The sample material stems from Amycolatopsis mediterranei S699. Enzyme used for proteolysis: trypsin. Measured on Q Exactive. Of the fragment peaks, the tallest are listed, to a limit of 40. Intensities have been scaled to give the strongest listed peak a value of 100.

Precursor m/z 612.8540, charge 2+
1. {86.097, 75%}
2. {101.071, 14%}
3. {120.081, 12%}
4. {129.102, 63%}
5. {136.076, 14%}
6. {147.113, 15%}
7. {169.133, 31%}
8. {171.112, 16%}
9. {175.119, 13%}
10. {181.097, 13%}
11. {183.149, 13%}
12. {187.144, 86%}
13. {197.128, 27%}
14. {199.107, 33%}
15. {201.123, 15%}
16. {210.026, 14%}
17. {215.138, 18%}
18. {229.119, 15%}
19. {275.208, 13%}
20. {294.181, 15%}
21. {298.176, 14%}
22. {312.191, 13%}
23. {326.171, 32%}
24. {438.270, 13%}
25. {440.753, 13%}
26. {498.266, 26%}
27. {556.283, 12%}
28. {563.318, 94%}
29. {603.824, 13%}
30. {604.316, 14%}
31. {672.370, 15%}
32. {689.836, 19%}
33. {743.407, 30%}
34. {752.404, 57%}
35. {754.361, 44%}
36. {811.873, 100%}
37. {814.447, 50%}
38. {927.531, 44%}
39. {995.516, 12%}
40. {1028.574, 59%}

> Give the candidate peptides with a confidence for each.
VPTLAAYAYKK, probability 0.99

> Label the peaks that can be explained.
147.113 y1
275.208 y2
438.270 y3
672.370 y5
743.407 y6
814.447 y7
927.531 y8
1028.574 y9
563.318 y10^2
197.128 b2
298.176 b3
129.102 y1-H2O
169.133 a2
171.112 internal-PT-CO
181.097 internal-PT-H2O
187.144 internal-TL-CO
199.107 internal-PT
215.138 internal-TL
294.181 internal-PTL-H2O
312.191 internal-PTL
86.097 immonium L/I
136.076 immonium Y

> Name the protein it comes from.
Citrate synthase (RAM_43260, A0A9R0P6E0), residues 178 to 188.